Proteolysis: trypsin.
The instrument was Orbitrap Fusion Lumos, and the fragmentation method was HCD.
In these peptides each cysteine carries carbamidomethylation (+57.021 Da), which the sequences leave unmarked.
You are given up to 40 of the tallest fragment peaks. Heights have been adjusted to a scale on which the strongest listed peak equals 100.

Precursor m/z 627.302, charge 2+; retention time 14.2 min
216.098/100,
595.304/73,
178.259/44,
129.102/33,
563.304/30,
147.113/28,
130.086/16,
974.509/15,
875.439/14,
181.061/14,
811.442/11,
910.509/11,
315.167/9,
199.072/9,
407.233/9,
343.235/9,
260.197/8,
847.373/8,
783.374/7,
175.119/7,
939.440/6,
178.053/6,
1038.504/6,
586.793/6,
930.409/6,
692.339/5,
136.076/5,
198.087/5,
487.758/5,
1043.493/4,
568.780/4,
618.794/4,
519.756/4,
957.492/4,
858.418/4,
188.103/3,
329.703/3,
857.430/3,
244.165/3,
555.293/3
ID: SQVNM[Oxidation]RDM[Oxidation]LK
Confidence: 99%
Chemical formula: C49H88N16O18S2
Calculated mass: 1252.5904 Da
Explained intensity: 70%
Cleavages seen: 5 of 9
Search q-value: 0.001
Precursor neutral mass: 1252.589 Da
Residues whose order the peaks leave open: S1-Q2, N4-D7
Ions assigned: y1 +K = 147.113, y2 +L = 260.197, y3 +M[Oxidation] = 407.233, y7 = 939.440, y8 +V = 1038.504, y8^2 = 519.756, b2 +SQ = 216.098, b3 +V = 315.167, b7 = 847.373, y1-H2O = 129.102, y1-NH3 = 130.086, y3-CH4SO = 343.235, y7-CH4SO = 875.439, y8-CH4SO = 974.509, y8-CH4SO^2 = 487.758, b2-H2O = 198.087, b2-NH3 = 199.072, b7-CH4SO = 783.374, b8-CH4SO = 930.409, b9-CH4SO = 1043.493, a2 = 188.103, precursor-CH4SO^2 = 595.304, precursor-NH3^2 = 618.794